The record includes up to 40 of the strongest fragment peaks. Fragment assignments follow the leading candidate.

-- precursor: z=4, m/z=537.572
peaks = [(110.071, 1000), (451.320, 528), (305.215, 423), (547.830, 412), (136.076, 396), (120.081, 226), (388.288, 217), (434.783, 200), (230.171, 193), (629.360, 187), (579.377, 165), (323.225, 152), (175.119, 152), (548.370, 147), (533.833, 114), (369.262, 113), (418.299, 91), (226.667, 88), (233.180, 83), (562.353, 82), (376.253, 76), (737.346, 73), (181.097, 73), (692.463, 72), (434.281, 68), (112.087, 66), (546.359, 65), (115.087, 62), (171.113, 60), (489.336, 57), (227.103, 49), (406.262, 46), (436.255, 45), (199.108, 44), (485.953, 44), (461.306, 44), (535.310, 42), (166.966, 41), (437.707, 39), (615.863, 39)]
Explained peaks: y1 at 451.320, y2 at 579.377, y3 at 692.463, b1(2+) at 369.262, b2(2+) at 434.783, b4(2+) at 547.830, b5(2+) at 629.360, y2-NH3 at 562.353, immonium Y at 136.076, whole tag at 305.215
Rank 1: [TMTpro]-K[TMTpro]MPEYPTLQK[TMTpro]
P(correct): 99%
Lower-ranked matches: n/a
Modified residues: a TMTpro tag on the N-terminus, a TMTpro tag on K1 and a TMTpro tag on K10; Chemical formula: C80[13C]21H166N16[15N]6O25S; Calculated monoisotopic mass: 2146.2642 Da; Explained intensity: 42%; Bonds covered: 7 of 9; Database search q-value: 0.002; From protein: Cyclin-dependent kinase 19 (CDK19, Q9BWU1); Organism: Homo sapiens; Neutral mass: 2146.259 Da; Residues whose order the peaks leave open: P3-E4, P6-T7

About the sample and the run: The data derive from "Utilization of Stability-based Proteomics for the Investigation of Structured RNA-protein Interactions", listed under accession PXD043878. The sample was prepared from Homo sapiens. Experimental condition: strain: LNCaP; material: nuclear lysate. Enzymatic digestion was performed using trypsin. Note that the data were acquired on Orbitrap Exploris 480 with HCD fragmentation.